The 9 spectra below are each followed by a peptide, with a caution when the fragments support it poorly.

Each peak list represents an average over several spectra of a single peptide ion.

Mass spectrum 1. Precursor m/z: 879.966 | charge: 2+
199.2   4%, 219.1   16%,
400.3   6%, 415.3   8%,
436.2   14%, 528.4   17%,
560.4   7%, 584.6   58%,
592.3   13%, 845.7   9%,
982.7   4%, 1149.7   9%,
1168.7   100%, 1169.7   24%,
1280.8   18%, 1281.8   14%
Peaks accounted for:
y6 560.4
y9 845.7
y13^2 584.6
y14 1280.8
b2 219.1
b5 592.3
y4-18 400.3
y13-18 1149.7
y14 13C 1281.8
Interpretation: AM(+15.99)LM(+15.99)LPPGAATIAAVGSR
Posterior probability: 0.90
PTMs: oxidation on M2 and oxidation on M4
Calculated monoisotopic mass: 1757.9168 Da

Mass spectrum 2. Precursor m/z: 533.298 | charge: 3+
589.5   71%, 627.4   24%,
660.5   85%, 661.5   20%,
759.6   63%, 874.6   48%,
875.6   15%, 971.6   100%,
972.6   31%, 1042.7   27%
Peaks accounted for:
y5 589.5
y6 660.5
y7 759.6
y8 874.6
y9 971.6
y10 1042.7
b6 627.4
y6 13C 661.5
y8 13C 875.6
y9 13C 972.6
Interpretation: AHIPHAPDVASTLLR
Posterior probability: 0.90
PTMs: none
Calculated monoisotopic mass: 1596.8736 Da

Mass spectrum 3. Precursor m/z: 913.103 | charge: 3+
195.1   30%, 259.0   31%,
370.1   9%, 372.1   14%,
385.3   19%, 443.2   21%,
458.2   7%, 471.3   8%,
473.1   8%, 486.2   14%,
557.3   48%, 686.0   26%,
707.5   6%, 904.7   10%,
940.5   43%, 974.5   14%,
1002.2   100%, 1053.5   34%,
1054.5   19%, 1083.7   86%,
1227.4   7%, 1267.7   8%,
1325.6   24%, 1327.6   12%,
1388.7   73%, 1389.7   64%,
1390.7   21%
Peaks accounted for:
y3 385.3
y5 557.3
y10 1053.5
y13 1388.7
y19^2 1002.2
y20^2 1083.7
b4 443.2
y13-18^2 686.0
y10 13C 1054.5
y13 13C 1389.7
Interpretation: ALEEQ(+0.98)YGGEEELPHTNPGLDTAPLR
Posterior probability: 0.50
Lower-ranked matches: ALEEQYGGEEELPHTN(+0.98)PGLDTAPLR 0.40

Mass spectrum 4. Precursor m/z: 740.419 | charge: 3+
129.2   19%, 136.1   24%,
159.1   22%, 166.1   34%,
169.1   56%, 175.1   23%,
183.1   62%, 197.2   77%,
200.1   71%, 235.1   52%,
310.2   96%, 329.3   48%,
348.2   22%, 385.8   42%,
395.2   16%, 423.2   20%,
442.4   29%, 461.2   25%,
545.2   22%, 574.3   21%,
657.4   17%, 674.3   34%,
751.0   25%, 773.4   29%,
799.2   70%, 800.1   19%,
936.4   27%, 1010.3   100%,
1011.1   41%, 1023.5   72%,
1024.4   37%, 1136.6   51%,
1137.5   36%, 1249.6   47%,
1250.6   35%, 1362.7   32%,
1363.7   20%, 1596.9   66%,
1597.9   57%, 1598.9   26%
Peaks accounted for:
y1 175.1
y4 545.2
y5 674.3
y6 773.4
y7 936.4
y8 1023.5
y9 1136.6
y10 1249.6
y11 1362.7
y13 1596.9
y13^2 799.2
y17^2 1010.3
y5-17 657.4
b2-18 183.1
Y immonium 136.1
y8 13C 1024.4
y9 13C 1137.5
y10 13C 1250.6
y11 13C 1363.7
y13 13C 1597.9
Interpretation: AQ(+0.98)PVLLPHLLLSYVEQLER
Posterior probability: 0.95
PTMs: deamidation on Q2
Calculated monoisotopic mass: 2218.2362 Da

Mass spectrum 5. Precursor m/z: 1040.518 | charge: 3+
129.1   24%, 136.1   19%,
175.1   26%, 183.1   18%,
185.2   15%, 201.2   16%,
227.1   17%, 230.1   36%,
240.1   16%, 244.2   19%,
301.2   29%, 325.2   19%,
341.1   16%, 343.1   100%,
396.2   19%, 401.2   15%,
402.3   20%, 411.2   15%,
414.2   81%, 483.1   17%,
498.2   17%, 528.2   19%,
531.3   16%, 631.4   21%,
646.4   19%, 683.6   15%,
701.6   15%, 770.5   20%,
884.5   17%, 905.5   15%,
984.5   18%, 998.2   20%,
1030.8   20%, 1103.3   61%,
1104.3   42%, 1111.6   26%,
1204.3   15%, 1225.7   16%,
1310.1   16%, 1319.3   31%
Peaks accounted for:
y1 175.1
y3 402.3
y4 531.3
y5 646.4
y10 1111.6
y21^2 1103.3
y23^2 1204.3
b2 129.1
b3 244.2
b4 301.2
b3-17 227.1
a11 984.5
y19^2 or y29^3 998.2
Interpretation: AGN(+0.98)GAIVESDPLNWGAAAAELAGSHLDEVKR
Posterior probability: 0.85
PTMs: deamidation on N3
Calculated monoisotopic mass: 3118.5320 Da

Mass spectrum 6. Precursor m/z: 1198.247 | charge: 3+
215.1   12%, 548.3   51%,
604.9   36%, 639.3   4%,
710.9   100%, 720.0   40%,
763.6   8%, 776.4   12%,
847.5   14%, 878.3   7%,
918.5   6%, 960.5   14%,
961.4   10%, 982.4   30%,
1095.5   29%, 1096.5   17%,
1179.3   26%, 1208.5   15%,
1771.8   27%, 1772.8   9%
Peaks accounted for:
y8 960.5
b9 982.4
b10 1095.5
b10^2 548.3
b11 1208.5
b11^2 604.9
b13^2 720.0
b14^2 776.4
b24^3 878.3
b13-18^2 710.9
y8 13C 961.4
b10 13C 1096.5
Interpretation: AM(+15.99)ASHHSMIILETLSAIPEPQDEDTSEQLLNR
Posterior probability: 0.35
Lower-ranked matches: AMASHHSM(+15.99)IILETLSAIPEPQDEDTSEQLLNR 0.25

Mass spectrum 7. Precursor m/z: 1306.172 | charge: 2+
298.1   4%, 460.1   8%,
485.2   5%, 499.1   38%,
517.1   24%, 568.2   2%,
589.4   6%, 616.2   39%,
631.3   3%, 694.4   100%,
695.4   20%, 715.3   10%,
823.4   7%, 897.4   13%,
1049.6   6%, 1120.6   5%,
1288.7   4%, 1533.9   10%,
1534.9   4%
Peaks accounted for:
y6 694.4
y7 823.4
y9 1049.6
y10 1120.6
y15 1533.9
b5 460.1
b6 517.1
b7 616.2
b8 715.3
b3-18 298.1
b6-18 499.1
b10-18 897.4
y6 13C 695.4
y15 13C 1534.9
Interpretation: (+42.01)-ASDGSGVVTVYGNNGAALLEPPKQPK
Posterior probability: 0.90
PTMs: acetylation on the N-terminus
Calculated monoisotopic mass: 2610.3289 Da

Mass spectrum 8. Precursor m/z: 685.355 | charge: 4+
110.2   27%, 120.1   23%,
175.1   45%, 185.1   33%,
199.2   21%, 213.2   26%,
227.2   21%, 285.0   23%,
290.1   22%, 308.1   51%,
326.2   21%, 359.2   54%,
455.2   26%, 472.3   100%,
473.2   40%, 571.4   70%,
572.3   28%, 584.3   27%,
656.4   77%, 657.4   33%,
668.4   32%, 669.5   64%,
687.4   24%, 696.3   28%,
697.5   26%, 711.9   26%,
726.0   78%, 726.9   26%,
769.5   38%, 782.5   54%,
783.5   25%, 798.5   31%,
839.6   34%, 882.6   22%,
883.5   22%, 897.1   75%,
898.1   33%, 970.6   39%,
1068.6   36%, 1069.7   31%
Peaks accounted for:
y1 175.1
y3 359.2
y4 472.3
y5 571.4
y7 798.5
y15^3 584.3
b3 308.1
b4 455.2
b11^2 669.5
b12^2 726.0
b13^2 782.5
y6-17 668.4
b3-18 290.1
H immonium 110.2
F immonium 120.1
y4 13C 473.2
y5 13C 572.3
Interpretation: AVHFYLQEHPDLIN(+0.98)DM(+15.99)LNVLALR
Posterior probability: 0.65
Lower-ranked matches: AVHFYLQEHPDLINDM(+15.99)LN(+0.98)VLALR 0.20; AVHFYLQ(+0.98)EHPDLINDM(+15.99)LNVLALR 0.10

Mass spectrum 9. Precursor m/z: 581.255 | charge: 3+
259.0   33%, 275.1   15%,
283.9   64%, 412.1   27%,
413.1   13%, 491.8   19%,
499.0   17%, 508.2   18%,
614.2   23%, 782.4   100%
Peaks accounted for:
y2 275.1
y3 412.1
y5 614.2
y7 782.4
y9^2 491.8
b3-18 283.9
Interpretation: EGDAEEEEAPASDHKK
Posterior probability: 0.90
PTMs: none
Calculated monoisotopic mass: 1740.7439 Da

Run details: Sample: Zea mays. Fragmentation was done with HCD. The fragment scans are low resolution (about ±0.5 m/z).